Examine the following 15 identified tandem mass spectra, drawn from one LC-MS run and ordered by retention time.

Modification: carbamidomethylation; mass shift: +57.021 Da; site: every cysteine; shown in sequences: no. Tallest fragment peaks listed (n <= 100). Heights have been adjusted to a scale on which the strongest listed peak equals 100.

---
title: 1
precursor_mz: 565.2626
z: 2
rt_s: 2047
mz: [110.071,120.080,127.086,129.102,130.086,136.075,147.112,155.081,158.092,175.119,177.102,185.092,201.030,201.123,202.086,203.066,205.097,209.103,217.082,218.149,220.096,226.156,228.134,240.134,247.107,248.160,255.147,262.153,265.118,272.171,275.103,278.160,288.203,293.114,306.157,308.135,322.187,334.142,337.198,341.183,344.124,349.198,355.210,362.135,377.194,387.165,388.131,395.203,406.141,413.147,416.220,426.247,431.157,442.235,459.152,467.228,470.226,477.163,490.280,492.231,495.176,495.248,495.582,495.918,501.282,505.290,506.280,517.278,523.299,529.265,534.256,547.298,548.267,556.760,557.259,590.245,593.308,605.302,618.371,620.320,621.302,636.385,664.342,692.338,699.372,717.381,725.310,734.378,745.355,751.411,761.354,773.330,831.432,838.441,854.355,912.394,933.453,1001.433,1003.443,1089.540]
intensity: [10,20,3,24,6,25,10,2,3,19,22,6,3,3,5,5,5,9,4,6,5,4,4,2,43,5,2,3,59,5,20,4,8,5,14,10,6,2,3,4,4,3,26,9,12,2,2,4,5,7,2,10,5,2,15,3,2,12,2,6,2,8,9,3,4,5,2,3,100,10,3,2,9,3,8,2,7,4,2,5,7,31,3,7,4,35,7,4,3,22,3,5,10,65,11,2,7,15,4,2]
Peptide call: KFEEEYER
ID confidence: good
Also possible: none
Intensity explained: 11%
Ions assigned:
120.080: Imm-F
136.075: Imm-Y
158.092: y1-NH3
175.119: y1
467.228: y3
534.256: b4
725.310: y5
854.355: y6
1001.433: y7

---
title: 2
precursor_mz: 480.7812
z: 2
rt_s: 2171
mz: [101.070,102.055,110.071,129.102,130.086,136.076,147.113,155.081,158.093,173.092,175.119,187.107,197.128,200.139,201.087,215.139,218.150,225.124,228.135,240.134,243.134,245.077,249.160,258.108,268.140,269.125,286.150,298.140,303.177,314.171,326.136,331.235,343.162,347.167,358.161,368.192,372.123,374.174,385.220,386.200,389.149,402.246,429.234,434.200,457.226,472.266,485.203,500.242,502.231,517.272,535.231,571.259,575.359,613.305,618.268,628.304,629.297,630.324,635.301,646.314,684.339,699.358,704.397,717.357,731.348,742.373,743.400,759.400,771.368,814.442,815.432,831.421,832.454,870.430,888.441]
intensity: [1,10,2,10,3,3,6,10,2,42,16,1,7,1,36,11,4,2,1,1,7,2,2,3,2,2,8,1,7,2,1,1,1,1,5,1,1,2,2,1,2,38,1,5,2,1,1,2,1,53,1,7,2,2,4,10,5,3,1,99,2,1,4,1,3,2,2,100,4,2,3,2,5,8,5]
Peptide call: KQEMLLAK
ID confidence: good
Also possible: none
Intensity explained: 11%
Ions assigned:
101.070: Imm-Q
102.055: Imm-E
129.102: y1-H2O
130.086: y1-NH3
147.113: y1
200.139: y2-H2O
218.150: y2
240.134: b2-NH3
331.235: y3
368.192: b3-H2O
386.200: b3
472.266: parent-NH3++
575.359: y5
613.305: b5-NH3
630.324: b5
704.397: y6
743.400: b6
814.442: b7
815.432: y7-NH3
832.454: y7
Likely interfering peptide: TSSIHSGDR [z=2] - y1 175.119, y3 347.167, y4 434.200, y5 571.259, y6 684.339, y7 771.368

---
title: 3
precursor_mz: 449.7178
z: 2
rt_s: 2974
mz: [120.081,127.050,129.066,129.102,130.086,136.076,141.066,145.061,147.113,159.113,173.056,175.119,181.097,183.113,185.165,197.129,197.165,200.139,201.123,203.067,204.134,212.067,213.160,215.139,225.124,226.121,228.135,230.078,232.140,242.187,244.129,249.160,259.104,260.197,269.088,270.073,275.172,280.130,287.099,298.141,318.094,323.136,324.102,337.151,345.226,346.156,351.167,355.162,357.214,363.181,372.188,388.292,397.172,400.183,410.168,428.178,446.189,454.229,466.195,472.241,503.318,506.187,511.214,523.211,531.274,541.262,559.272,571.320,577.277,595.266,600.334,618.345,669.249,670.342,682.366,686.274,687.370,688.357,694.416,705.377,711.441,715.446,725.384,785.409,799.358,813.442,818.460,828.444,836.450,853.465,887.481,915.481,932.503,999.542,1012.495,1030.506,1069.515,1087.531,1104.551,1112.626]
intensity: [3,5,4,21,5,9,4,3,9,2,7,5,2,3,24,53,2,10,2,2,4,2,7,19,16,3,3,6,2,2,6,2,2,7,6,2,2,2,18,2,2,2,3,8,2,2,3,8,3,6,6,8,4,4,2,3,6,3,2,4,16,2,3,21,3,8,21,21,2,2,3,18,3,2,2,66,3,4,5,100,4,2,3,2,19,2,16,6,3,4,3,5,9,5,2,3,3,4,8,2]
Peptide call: VLYCMGR
ID confidence: firm
Also possible: none
Intensity explained: 22%
Ions assigned:
136.076: Imm-Y
175.119: y1
185.165: a2
213.160: b2
232.140: y2
346.156: y3-NH3
363.181: y3
400.183: y6++
506.187: y4-NH3
523.211: y4
669.249: y5-NH3
686.274: y5
799.358: y6
Likely interfering peptide: ELGDNISDDKLK [z=3] - y1 147.113, y2 260.197, y3 388.292, y4 503.318, y5 618.345, y6 705.377, y7 818.460, y8 932.503, y10 1104.551

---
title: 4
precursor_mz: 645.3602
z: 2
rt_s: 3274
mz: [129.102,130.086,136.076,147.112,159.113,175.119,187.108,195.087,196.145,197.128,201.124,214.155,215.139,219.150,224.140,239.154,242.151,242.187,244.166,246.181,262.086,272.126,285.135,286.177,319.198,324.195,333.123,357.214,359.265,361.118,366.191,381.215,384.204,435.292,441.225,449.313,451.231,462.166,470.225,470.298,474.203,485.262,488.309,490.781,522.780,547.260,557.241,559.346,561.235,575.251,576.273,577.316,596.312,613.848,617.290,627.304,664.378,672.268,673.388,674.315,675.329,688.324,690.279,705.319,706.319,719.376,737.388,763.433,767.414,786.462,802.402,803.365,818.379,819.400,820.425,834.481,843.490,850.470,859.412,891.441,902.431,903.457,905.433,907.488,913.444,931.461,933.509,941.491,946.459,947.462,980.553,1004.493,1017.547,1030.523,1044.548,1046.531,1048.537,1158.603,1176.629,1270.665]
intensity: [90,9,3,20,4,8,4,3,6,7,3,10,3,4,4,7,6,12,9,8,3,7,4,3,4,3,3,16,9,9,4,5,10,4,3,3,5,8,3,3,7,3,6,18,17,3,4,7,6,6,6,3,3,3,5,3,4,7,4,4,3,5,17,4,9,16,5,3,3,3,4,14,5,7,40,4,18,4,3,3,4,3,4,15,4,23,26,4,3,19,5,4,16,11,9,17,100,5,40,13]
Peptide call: LKDLTCAELVK
ID confidence: firm
Also possible: none
Intensity explained: 55%
Ions assigned:
129.102: y1-H2O
130.086: y1-NH3
147.112: y1
197.128: int. LT-H2O
215.139: int. LT
242.187: b2
246.181: y2
262.086: int. TC
286.177: b5++
333.123: int. TCA
357.214: b3
359.265: y3
361.118: int. CAE
366.191: b6++
462.166: int. TCAE
470.298: b4
474.203: int. CAEL
488.309: y4
522.780: b9++
559.346: y5
719.376: y6
820.425: y7
903.457: a8
913.444: b8-H2O
931.461: b8
933.509: y8
1030.523: y9-H2O
1044.548: b9
1048.537: y9
1176.629: y10
Likely interfering peptide: VFHGLASM[Oxidation]ITAK [z=2] - y3 319.198, b3 384.204, b4 441.225, y7 737.388, y8 850.470, b8 859.412, y9 907.488

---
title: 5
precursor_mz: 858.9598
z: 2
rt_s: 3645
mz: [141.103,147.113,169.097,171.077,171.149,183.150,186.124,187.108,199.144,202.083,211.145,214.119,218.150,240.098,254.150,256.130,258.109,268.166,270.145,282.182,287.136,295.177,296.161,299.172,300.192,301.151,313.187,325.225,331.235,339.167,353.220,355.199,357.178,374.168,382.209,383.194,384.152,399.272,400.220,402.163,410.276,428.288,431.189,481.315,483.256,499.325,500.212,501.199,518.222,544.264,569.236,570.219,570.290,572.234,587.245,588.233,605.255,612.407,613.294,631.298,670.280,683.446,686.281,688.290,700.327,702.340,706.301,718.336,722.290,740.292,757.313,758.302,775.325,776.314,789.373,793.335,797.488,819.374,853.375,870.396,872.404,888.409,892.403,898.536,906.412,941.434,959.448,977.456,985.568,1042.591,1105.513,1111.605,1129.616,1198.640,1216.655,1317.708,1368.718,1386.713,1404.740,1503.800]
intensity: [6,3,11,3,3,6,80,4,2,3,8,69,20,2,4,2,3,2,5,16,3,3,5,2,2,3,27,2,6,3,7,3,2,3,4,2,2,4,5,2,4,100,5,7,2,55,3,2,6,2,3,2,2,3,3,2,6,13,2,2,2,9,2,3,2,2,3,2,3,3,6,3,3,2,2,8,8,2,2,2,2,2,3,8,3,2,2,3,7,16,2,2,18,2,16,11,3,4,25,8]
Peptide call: NVVSTSSGSTNAIAPLAK
ID confidence: firm
Also possible: none
Intensity explained: 78%
Ions assigned:
141.103: int. AP-CO
147.113: y1
169.097: int. AP
171.149: int. VV-CO
183.150: int. PL-CO
186.124: a2
187.108: int. VS
199.144: int. VV
211.145: int. PL
214.119: b2
218.150: y2
282.182: int. IAP
287.136: int. TNA
295.177: b3-H2O
296.161: b3-NH3
299.172: int. NAI
313.187: b3
331.235: y3
353.220: int. AIAP
374.168: int. STNA
382.209: b4-H2O
383.194: b4-NH3
400.220: b4
410.276: y4-H2O
428.288: y4
483.256: b5-H2O
499.325: y5
570.290: b6-H2O
612.407: y6
683.446: y7
797.488: y8
898.536: y9
985.568: y10
1042.591: y11
1105.513: b12
1111.605: y12-H2O
1129.616: y12
1198.640: y13-H2O
1216.655: y13
1317.708: y14
1404.740: y15
1503.800: y16

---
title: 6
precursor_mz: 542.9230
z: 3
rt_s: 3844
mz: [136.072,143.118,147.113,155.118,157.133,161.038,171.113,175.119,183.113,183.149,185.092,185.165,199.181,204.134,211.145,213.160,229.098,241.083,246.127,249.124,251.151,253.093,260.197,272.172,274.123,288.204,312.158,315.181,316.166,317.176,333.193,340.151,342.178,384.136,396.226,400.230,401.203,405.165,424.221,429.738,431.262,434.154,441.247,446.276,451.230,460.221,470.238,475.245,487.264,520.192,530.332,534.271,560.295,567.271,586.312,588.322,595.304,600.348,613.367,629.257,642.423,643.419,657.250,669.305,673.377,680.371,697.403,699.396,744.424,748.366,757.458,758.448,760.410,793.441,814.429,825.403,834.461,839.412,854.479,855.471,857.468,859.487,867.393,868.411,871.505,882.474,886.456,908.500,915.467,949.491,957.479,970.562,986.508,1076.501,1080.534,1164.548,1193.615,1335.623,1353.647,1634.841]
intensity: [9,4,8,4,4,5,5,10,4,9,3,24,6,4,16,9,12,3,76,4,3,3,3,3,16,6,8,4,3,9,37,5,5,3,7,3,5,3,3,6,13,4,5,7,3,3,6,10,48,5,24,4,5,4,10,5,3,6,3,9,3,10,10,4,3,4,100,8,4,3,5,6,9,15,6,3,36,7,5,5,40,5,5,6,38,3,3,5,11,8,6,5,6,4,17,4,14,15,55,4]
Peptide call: CICLMDHPIPNTR
ID confidence: firm
Also possible: none
Intensity explained: 45%
Ions assigned:
175.119: y1
183.149: int. PI-CO
211.145: int. PI
246.127: a2
253.093: int. DH
274.123: b2
384.136: int. MDH
405.165: int. CLM
434.154: b3
470.238: y4-NH3
475.245: y8++
487.264: y4
520.192: int. CLMD
600.348: y5
680.371: y6-NH3
697.403: y6
834.461: y7
949.491: y8
1080.534: y9
1193.615: y10
1335.623: y11-H2O
1353.647: y11
Likely interfering peptide: LVNNIVGNLK [z=2] - y1 147.113, b2 213.160, y2 260.197, y4 431.262, b4 441.247, y5 530.332, y6 643.419, y7 757.458, y8 871.505

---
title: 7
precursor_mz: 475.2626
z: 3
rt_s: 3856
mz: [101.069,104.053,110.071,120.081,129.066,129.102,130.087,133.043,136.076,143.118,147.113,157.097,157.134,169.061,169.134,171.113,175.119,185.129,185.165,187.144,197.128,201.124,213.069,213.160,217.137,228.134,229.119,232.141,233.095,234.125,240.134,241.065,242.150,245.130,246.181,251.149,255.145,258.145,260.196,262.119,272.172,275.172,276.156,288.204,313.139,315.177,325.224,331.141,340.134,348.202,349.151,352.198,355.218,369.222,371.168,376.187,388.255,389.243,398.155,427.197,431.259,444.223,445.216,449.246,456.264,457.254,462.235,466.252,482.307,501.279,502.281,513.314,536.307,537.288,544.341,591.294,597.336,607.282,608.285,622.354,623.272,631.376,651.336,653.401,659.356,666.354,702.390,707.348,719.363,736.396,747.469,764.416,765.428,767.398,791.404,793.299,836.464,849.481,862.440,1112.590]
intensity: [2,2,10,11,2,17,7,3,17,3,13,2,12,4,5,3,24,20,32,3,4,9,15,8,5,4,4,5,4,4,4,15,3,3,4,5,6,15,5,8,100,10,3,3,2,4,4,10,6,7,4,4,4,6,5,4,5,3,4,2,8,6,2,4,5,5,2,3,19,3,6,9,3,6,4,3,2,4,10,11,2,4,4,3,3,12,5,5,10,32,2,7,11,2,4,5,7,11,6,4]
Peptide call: TPLHIACSLGNIK
ID confidence: good
Also possible: none
Intensity explained: 12%
Ions assigned:
110.071: Imm-H
129.102: y1-H2O
130.087: y1-NH3
133.043: Imm-C(cam)
147.113: y1
171.113: a2
260.196: y2
431.259: y4
449.246: b4
544.341: y5
631.376: y6
791.404: y7
862.440: y8
1112.590: y10

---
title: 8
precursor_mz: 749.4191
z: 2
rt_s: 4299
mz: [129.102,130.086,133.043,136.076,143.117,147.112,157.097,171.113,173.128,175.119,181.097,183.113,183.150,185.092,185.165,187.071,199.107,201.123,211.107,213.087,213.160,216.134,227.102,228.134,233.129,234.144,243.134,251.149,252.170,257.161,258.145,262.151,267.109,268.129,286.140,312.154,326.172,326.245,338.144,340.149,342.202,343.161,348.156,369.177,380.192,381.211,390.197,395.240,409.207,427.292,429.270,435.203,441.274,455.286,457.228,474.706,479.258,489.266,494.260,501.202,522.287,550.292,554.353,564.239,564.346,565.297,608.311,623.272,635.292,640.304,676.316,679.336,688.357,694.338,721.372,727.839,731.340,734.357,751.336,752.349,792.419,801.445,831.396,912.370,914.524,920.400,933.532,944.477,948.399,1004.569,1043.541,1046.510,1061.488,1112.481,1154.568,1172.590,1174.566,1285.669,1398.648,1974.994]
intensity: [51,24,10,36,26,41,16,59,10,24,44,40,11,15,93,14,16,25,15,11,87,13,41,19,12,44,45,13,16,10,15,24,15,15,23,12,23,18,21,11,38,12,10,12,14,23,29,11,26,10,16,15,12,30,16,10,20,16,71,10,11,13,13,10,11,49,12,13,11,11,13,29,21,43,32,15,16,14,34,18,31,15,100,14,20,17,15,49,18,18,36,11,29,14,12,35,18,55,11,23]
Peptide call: LVIEVLHEAPYSK
ID confidence: firm
Also possible: none
Intensity explained: 44%
Ions assigned:
129.102: y1-H2O
130.086: y1-NH3
136.076: Imm-Y
147.112: y1
185.165: a2
213.160: b2
216.134: y2-H2O
234.144: y2
326.245: b3
338.144: int. HEA
342.202: int. VIE
348.156: int. PYS
380.192: int. LHE
427.292: a4
455.286: b4
479.258: int. EVLH
494.260: y4
522.287: y9++
554.353: b5
565.297: y5
694.338: y6
831.396: y7
933.532: b8
944.477: y8
1004.569: b9
1043.541: y9
1154.568: y10-H2O
1172.590: y10
1285.669: y11

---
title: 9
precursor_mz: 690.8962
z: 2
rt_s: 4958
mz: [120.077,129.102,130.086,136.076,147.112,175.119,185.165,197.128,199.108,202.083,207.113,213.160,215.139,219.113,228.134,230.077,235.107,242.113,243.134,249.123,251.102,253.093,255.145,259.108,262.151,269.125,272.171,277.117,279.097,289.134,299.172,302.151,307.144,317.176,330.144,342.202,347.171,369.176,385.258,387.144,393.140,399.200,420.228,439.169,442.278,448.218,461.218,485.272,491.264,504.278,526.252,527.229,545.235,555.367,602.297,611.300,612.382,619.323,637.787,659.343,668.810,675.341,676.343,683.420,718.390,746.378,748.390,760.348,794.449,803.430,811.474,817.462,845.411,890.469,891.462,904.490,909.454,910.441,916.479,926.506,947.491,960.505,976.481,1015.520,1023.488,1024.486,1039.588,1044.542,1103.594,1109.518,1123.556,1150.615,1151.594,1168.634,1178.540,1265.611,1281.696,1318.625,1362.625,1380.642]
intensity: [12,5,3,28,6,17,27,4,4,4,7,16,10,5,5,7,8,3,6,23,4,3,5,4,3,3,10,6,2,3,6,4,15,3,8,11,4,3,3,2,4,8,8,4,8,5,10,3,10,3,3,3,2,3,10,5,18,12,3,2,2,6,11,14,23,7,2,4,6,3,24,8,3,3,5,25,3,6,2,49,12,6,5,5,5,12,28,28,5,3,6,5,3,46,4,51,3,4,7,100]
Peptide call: VIEIDQAGLGLPR
ID confidence: firm
Also possible: none
Intensity explained: 31%
Ions assigned:
175.119: y1
185.165: a2
213.160: b2
228.134: int. GLG
255.145: y2-NH3
272.171: y2
299.172: int. AGLG
342.202: b3
385.258: y3
442.278: y4
555.367: y5
612.382: y6
683.420: y7
794.449: y8-NH3
811.474: y8
926.506: y9
1039.588: y10
1150.615: y11-H2O
1168.634: y11
Likely interfering peptide: NDYIWDHVNYAGAVTGDR [z=3] - b2 230.077, b3 393.140, y4 448.218, y7 675.341, y8 746.378, y10 1023.488

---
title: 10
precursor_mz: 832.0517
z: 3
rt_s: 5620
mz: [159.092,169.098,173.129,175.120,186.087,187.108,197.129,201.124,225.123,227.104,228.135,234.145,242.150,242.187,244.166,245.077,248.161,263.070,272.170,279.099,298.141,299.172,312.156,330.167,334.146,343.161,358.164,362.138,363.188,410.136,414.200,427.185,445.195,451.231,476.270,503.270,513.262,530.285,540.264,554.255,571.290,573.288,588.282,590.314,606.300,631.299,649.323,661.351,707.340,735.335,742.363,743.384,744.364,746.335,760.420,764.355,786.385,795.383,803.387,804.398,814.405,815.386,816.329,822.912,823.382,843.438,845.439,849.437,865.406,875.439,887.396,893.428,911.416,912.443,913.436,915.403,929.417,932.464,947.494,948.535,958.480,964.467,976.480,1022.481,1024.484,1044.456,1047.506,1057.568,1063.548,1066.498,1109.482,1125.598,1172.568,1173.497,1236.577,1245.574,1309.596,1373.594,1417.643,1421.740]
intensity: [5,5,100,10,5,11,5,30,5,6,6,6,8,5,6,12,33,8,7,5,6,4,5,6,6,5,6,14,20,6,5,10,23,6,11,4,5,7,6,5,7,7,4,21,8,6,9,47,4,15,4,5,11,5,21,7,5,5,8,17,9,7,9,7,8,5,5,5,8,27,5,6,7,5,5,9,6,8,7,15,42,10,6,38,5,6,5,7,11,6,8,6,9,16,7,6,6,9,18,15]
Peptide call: SIEDIKYDFM[Oxidation]DVM[Oxidation]DVANLDTK
ID confidence: firm
Also possible: none
Intensity explained: 53%
Ions assigned:
173.129: a2
186.087: int. AN
201.124: b2
228.135: int. NL
242.187: int. IK
245.077: int. ED
248.161: y2
263.070: int. M[Oxidation]D
279.099: int. YD
299.172: int. ANL
312.156: b3-H2O
330.167: b3
343.161: int. NLD
362.138: int. M[Oxidation]DV
363.188: y3
410.136: int. DFM[Oxidation]
414.200: int. ANLD
427.185: b4-H2O
445.195: b4
476.270: y4
540.264: b5-H2O
573.288: y5-NH3
590.314: y5
661.351: y6
760.420: y7
849.437: b7
875.439: y8
958.480: y9-CH4SO
964.467: b8
1022.481: y9
1236.577: y11
1309.596: b11-CH4SO
1373.594: b11

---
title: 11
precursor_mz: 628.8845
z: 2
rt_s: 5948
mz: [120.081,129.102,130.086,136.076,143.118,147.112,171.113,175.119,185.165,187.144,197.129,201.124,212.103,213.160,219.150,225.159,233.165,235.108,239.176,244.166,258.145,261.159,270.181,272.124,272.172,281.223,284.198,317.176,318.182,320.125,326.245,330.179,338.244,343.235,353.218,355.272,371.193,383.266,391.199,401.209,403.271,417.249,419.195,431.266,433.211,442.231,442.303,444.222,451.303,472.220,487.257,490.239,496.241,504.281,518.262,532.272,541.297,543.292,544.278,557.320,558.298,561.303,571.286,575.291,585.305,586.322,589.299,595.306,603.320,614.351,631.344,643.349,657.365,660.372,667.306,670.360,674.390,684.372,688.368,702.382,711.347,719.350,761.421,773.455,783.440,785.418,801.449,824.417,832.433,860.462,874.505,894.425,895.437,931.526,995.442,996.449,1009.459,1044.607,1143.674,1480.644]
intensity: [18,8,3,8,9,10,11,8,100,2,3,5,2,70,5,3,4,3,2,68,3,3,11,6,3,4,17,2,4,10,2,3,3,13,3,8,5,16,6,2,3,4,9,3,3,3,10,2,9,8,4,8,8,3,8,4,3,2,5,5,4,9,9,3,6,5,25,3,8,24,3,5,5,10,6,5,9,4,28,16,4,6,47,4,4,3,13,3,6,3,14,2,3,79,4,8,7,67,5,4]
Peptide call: IVIGLFGDVVPK
ID confidence: firm
Also possible: none
Intensity explained: 63%
Ions assigned:
120.081: Imm-F
129.102: y1-H2O
130.086: y1-NH3
143.118: int. IG-CO
147.112: y1
171.113: int. IG
185.165: a2
197.129: int. VP
213.160: b2
233.165: int. LF-CO
244.166: y2
261.159: int. LF
270.181: int. VIG
272.124: int. GDV
284.198: int. IGL
318.182: int. GLF
320.125: int. FGD
326.245: b3
343.235: y3
355.272: a4
371.193: int. GDVV
383.266: b4
419.195: int. FGDV
431.266: int. IGLF
433.211: int. LFGD
442.303: y4
614.351: y6
761.421: y7
874.505: y8
931.526: y9
1044.607: y10
1143.674: y11

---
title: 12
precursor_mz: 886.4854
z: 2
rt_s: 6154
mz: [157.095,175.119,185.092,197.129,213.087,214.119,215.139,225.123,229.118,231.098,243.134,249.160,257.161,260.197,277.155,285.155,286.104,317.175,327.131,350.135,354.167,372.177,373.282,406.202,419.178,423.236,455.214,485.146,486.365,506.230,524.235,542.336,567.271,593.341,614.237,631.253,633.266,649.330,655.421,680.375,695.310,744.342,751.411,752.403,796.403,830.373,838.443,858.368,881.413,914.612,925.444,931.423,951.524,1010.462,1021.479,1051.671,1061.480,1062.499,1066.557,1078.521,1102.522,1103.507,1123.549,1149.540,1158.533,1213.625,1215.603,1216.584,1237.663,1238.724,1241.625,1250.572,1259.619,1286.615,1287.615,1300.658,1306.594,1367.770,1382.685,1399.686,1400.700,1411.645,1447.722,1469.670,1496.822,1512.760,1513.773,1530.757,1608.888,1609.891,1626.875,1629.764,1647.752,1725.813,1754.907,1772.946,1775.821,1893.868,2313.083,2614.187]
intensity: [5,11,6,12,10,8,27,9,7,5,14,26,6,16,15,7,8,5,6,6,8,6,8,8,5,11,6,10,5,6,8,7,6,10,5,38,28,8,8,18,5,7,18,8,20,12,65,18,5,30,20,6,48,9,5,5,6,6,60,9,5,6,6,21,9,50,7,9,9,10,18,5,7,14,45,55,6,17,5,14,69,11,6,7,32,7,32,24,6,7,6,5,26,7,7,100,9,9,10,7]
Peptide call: YLEEGEHPFLALLLK
ID confidence: good
Also possible: none
Intensity explained: 13%
Ions assigned:
249.160: a2
260.197: y2
277.155: b2
373.282: y3
406.202: b3
486.365: y4
830.373: a7
858.368: b7
914.612: y8
1051.671: y9
1286.615: b11
1399.686: b12
1512.760: b13
1608.888: y14
1609.891: y14 isotope

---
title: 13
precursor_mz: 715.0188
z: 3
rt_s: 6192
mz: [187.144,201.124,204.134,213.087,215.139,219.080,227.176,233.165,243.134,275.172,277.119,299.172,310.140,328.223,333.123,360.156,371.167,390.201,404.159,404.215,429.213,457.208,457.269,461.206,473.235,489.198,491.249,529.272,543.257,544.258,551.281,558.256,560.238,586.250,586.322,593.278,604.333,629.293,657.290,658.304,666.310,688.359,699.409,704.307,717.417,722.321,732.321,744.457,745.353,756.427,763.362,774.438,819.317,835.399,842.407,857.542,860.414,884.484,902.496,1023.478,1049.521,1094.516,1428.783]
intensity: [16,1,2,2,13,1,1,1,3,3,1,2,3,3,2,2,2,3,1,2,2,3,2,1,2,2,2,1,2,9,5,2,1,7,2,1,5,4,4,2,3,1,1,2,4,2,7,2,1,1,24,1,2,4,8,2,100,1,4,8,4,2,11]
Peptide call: TLIEFLGQM[Oxidation]AYPPDFEAGK
ID confidence: firm
Also possible: none
Intensity explained: 79%
Ions assigned:
187.144: a2
204.134: y2
213.087: int. PD
215.139: b2
219.080: int. M[Oxidation]A
227.176: int. LI
243.134: int. IE
275.172: y3
277.119: int. EF
299.172: int. LGQ
310.140: int. PPD
328.223: b3
333.123: int. GQM[Oxidation]
360.156: int. PDF
390.201: int. IEF
404.159: int. GQM[Oxidation]A
404.215: y4
429.213: int. AYPP
457.208: int. PPDF
457.269: b4
489.198: int. PDFE
551.281: y5
560.238: int. PDFEA
586.250: int. PPDFE
586.322: b5-H2O
604.333: b5
657.290: int. PPDFEA
666.310: y6
699.409: b6-H2O
717.417: b6
745.353: y7-H2O
756.427: b7-H2O
763.362: y7
774.438: b7
842.407: y8-H2O
860.414: y8
884.484: b8-H2O
902.496: b8
1023.478: y9
1094.516: y10

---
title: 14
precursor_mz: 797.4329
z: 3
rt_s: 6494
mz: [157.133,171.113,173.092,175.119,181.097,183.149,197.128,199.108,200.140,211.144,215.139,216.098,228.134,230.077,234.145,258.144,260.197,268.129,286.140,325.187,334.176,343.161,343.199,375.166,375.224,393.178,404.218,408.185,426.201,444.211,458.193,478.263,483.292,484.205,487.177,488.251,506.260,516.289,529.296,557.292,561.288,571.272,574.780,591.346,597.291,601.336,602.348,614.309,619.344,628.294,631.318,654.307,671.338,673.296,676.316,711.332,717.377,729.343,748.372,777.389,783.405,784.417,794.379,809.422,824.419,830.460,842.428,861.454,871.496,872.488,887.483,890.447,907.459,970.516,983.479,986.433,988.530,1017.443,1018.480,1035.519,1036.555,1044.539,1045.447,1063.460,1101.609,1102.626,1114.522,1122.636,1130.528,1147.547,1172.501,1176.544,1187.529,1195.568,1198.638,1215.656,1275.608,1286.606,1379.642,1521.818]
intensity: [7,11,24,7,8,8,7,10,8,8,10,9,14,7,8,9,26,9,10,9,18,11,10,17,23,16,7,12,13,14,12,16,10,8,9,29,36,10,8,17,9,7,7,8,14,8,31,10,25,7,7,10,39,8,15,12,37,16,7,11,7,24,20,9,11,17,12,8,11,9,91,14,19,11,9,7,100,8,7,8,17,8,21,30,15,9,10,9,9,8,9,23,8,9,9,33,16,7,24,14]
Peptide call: TAIGYIPTSSALNLTGLDNIDLK
ID confidence: firm
Also possible: none
Intensity explained: 44%
Ions assigned:
173.092: b2
260.197: y2
268.129: int. PTS-H2O
286.140: int. PTS
325.187: b4-H2O
334.176: int. IGY
343.161: int. LDN
343.199: b4
375.224: y3
444.211: int. PTSSA
478.263: a5
488.251: b5-H2O
506.260: b5
557.292: int. PTSSAL
591.346: a6
601.336: b6-H2O
602.348: y5
619.344: b6
717.377: y6
830.460: y7
887.483: y8
970.516: y9-H2O
988.530: y9
1044.539: b11-H2O
1101.609: y10
1198.638: y11-NH3
1215.656: y11
Likely interfering peptide: LLLSLTMQIPSCQIYDNINR [z=3] - y1 175.119, y4 516.289, y5 631.318, y6 794.379, y7 907.459, y8 1035.519, y11 1379.642

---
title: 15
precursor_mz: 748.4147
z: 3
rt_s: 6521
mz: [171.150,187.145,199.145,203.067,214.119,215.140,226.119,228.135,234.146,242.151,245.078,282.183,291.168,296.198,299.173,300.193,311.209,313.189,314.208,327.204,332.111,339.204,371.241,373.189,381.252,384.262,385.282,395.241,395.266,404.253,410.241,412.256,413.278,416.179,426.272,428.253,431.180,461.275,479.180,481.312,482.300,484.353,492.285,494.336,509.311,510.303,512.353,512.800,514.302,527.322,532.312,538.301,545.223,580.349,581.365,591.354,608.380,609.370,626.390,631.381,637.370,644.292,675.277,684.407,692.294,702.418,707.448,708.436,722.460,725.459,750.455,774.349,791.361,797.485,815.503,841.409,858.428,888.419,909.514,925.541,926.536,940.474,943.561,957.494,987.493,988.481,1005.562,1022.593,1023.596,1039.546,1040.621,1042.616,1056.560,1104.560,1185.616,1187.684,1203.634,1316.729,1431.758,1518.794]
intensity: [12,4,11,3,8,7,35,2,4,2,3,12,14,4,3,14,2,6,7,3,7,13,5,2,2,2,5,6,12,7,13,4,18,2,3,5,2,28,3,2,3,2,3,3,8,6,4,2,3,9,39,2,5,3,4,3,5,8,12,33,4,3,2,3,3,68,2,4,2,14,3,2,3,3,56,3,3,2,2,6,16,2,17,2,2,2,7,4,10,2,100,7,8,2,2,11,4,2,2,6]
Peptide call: VVTLVNVSDEFPQIAVAGLGSK
ID confidence: firm
Also possible: none
Intensity explained: 85%
Ions assigned:
171.150: a2
187.145: int. TL-CO
199.145: b2
203.067: int. SD
214.119: int. VN
215.140: int. TL
226.119: int. PQ
228.135: int. VAG
234.146: y2
242.151: int. QI
245.078: int. DE
282.183: b3-H2O
291.168: y3
296.198: int. VTL-H2O
299.173: int. AVAG
300.193: b3
313.189: int. VNV
314.208: int. VTL
327.204: int. LVN
332.111: int. SDE
339.204: int. PQI
373.189: int. FPQ
385.282: a4
395.266: b4-H2O
404.253: y4
410.241: int. PQIA
412.256: int. QIAV
413.278: b4
416.179: int. NVSD
426.272: int. LVNV
428.253: int. TLVN
431.180: int. VSDE
461.275: y5
479.180: int. SDEF
494.336: b5-H2O
509.311: int. PQIAV
514.302: y6-H2O
532.312: y6
580.349: int. PQIAVA
608.380: b6-H2O
609.370: b6-NH3
626.390: b6
631.381: y7
684.407: y8-H2O
702.418: y8
707.448: b7-H2O
708.436: b7-NH3
725.459: b7
797.485: y9-H2O
815.503: y9
909.514: b9-H2O
926.536: y10-NH3
943.561: y10
1023.596: y11-NH3
1039.546: b10-NH3
1040.621: y11
1056.560: b10
1185.616: b11-H2O
1187.684: y12
1203.634: b11
1316.729: y13
1431.758: y14
1518.794: y15

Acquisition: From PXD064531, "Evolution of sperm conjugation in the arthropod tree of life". Enzyme used for proteolysis: trypsin. Instrument = Orbitrap Fusion Lumos.